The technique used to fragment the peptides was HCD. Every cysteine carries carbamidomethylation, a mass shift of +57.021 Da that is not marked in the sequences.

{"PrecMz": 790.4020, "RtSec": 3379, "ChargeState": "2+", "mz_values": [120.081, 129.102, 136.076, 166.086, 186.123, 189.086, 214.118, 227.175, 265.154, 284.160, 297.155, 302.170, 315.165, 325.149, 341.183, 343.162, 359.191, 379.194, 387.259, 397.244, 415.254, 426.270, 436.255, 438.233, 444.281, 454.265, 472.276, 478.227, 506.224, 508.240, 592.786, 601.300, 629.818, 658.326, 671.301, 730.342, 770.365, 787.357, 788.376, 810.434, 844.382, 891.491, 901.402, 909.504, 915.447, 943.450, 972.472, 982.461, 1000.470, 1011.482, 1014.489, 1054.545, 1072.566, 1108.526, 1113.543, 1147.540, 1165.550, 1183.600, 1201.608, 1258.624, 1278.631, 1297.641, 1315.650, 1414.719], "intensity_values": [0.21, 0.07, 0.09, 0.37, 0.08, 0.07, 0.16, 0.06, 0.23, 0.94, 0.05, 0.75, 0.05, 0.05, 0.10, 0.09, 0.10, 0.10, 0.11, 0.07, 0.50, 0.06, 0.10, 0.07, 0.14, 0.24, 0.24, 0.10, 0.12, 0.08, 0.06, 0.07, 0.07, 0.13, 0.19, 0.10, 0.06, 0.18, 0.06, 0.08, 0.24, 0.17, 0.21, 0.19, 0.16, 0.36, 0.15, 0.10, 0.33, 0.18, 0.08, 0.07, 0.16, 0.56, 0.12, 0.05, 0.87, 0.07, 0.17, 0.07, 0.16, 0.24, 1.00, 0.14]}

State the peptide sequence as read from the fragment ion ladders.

Given a precursor m/z of 790.4020 and a charge of 2+, the neutral mass equals 1578.789 Da.

Stepping through the y ions from the C-terminus, beginning from water plus a proton (19.018):
y1 166.086: +147.068 = F
y2 265.154: +99.068 = V
y ion 379.194: +114.040 = perhaps N, or G + G
y ion 508.240: +129.046 = E
y ion 671.301: +163.061 = Y
y ion 770.365: +99.064 = V
y ion 1011.482: +241.117 = a gap that this step does not resolve
y ion 1108.526: +97.044 = P
y ion 1165.550: +57.024 = G
y ion 1278.631: +113.081 = L/I
Going from the last y ion to the whole peptide (MH+): 301.17 = a gap that this step does not resolve

b series, read from the N-terminus, beginning at a proton (1.007):
b2 189.086: +188.079 = possibly G + M, or S + T (order not shown)
b3 302.170: +113.084 = L/I
b4 415.254: +113.084 = L/I
b5 472.276: +57.022 = G
b ion 810.434: +338.158 = a gap that this step does not resolve
b ion 909.504: +99.070 = V
b ion 1072.566: +163.062 = Y
b ion 1201.608: +129.042 = E
b ion 1258.624: +57.016 = G
b ion 1315.650: +57.026 = G
b ion 1414.719: +99.069 = V
Subtract the last b ion from the whole peptide (MH+, less water): 147.07 = F

Combined: [188.079 Da]LLGP[241.117 Da]VYEGGVF. These steps give only the mass of each gap. Mass does not tell L from I, so L stands for either.

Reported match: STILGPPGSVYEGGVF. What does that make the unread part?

- ST: calculated 188.080, observed 188.079
- PGS: calculated 241.106, observed 241.117
Its calculated mass is 1578.793 Da, and the precursor gives 1578.789.

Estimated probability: 99%
Labelled peaks:
* 166.086 = y1 +F
* 265.154 = y2 +V
* 379.194 = y4 +GG
* 508.240 = y5 +E
* 671.301 = y6 +Y
* 770.365 = y7 +V
* 1011.482 = y10 +PGS
* 1108.526 = y11 +P
* 1165.550 = y12 +G
* 1278.631 = y13 +L
* 189.086 = b2 +ST
* 302.170 = b3 +I
* 415.254 = b4 +L
* 472.276 = b5 +G
* 810.434 = b9
* 909.504 = b10 +V
* 1072.566 = b11 +Y
* 1201.608 = b12 +E
* 1258.624 = b13 +G
* 1315.650 = b14 +G
* 1414.719 = b15 +V
* 1147.540 = y12-H2O
* 284.160 = b3-H2O
* 397.244 = b4-H2O
* 454.265 = b5-H2O
* 891.491 = b10-H2O
* 1183.600 = b12-H2O
* 1297.641 = b14-H2O
* 387.259 = a4
* 444.281 = a5
* 214.118 = int GGV
* 227.175 = int IL
* 341.183 = int PGSV
* 343.162 = int EGGV
* 438.233 = int PPGSV
* 601.300 = int PPGSVY
* 120.081 = imm(F)
* 136.076 = imm(Y)